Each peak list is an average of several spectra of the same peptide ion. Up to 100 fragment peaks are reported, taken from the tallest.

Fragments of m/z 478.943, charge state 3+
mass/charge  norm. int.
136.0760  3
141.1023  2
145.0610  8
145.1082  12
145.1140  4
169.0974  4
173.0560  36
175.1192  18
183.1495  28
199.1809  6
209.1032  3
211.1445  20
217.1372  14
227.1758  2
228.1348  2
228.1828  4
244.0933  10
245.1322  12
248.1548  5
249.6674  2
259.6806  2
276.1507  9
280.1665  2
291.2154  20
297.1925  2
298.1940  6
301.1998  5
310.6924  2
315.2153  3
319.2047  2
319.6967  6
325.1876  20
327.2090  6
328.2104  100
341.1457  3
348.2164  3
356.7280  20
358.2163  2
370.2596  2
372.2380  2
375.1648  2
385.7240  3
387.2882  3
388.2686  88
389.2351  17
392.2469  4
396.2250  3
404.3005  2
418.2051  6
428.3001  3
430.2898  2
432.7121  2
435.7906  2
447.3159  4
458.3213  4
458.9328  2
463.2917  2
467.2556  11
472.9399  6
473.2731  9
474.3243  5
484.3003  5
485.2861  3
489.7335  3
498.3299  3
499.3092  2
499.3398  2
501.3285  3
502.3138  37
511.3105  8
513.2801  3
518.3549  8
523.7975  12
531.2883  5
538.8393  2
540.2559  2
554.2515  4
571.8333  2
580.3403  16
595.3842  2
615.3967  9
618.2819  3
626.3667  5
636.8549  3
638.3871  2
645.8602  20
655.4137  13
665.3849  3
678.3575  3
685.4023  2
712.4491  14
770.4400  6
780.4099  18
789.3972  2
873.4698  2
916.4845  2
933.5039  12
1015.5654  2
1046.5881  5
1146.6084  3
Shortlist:
1. [iTRAQ4plex]-MLIYDHAK[iTRAQ4plex]R 0.99
Bonds covered: 8 of 8
Order taken from the database: none
Annotation:
136.0760 → imm Y
145.1082 → whole tag
175.1192 → y1
199.1809 → internal LI-CO
209.1032 → internal HA
227.1758 → internal LI
248.1548 → a1
259.6806 → y3^2
276.1507 → b1
319.6967 → y4-NH3^2
328.2104 → y4^2
385.7240 → y5^2
389.2351 → b2
430.2898 → y2-NH3
447.3159 → y2
467.2556 → y6^2
472.9399 → parent-H2O^3
473.2731 → parent-NH3^3
474.3243 → a3
501.3285 → y3-NH3
502.3138 → b3
518.3549 → y3
523.7975 → y7^2
580.3403 → y8^2
638.3871 → y4-NH3
655.4137 → y4
665.3849 → b4
770.4400 → y5
780.4099 → b5
916.4845 → y6-NH3
933.5039 → y6
1046.5881 → y7

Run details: The specimen is from Plasmodium falciparum. The data were collected using HCD fragmentation.